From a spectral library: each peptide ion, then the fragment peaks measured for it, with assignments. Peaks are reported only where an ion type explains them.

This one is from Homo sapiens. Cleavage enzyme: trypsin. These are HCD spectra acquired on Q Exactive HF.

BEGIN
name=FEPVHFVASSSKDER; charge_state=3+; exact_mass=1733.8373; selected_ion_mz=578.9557
"Product m/z","intensity (%)","Ion"
"120.081","100","immonium F"
"249.124","73","a2"
"631.810","64","y11(2+)"
"304.162","61","y2"
"729.871","53","y13(2+)"
"879.417","42","y8"
"978.488","39","y9"
"486.917","36","y13(3+)"
"1125.554","35","y10"
"277.119","29","b2"
"175.119","29","y1"
"169.134","22","int(PV-CO)"
"808.382","22","y7"
"334.188","18","int(PVH)"
"563.280","17","y10(2+)"
"481.256","16","int(PVHF)"
"285.134","15","int(HF)"
"197.129","14","int(PV)"
"634.318","12","y5"
"681.339","11","y12(2+)"
"721.354","11","y6"
"237.135","10","int(VH)"
"419.190","8","y3"
END
Confidence in the match: almost certain, 99%

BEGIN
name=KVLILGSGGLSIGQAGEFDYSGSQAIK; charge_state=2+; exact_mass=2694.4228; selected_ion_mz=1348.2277
"Product m/z","intensity (%)","Ion"
"1557.724","100","y15"
"2129.025","79","y22"
"853.442","62","y8"
"1757.843","58","y17"
"1301.605","52","y12"
"2242.107","44","y23"
"1138.728","43","b12"
"938.605","43","b10"
"1372.640","42","y13"
"567.423","41","b5"
"454.340","36","b4"
"1984.974","33","y20"
"1670.805","32","y16"
"690.380","30","y7"
"1115.538","30","y10"
"1025.641","26","b11"
"2071.999","24","y21"
"968.467","23","y9"
"1843.001","23","b19"
"603.348","22","y6"
"426.343","22","a4"
"539.429","22","a5"
"711.476","21","b7"
"1120.713","20","b12-H2O"
"1394.853","20","b15"
"341.257","19","b3"
"1927.962","19","y19"
"1580.904","15","b17"
"825.523","15","b9"
"331.236","15","y3"
"910.613","15","a10"
"624.444","15","b6"
"768.500","13","b8"
"2355.188","12","y24"
"1870.924","12","y18"
"2111.990","11","y22-NH3"
"1500.701","10","y14"
"1244.578","10","y11"
"546.327","10","y5"
"1483.682","10","y14-NH3"
"1727.970","10","b18"
"313.259","9","a3"
"2006.083","9","b20"
"1540.688","9","y15-NH3"
END
Confidence in the match: almost certain, 99%

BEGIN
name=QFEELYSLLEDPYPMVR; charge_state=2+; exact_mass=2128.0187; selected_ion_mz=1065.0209
"Product m/z","intensity (%)","Ion"
"762.397","100","y6"
"517.193","74","b4-NH3"
"630.276","54","b5-NH3"
"175.119","54","y1"
"1119.551","45","y9"
"1319.673","39","y11"
"1006.470","33","y8"
"1233.636","28","y10 isotope"
"502.286","27","y4"
"1482.730","26","y12"
"877.429","25","y7"
"1232.642","22","y10"
"388.149","20","b3-NH3"
"1056.507","15","p-NH3(2+)"
END
Confidence in the match: almost certain, 99%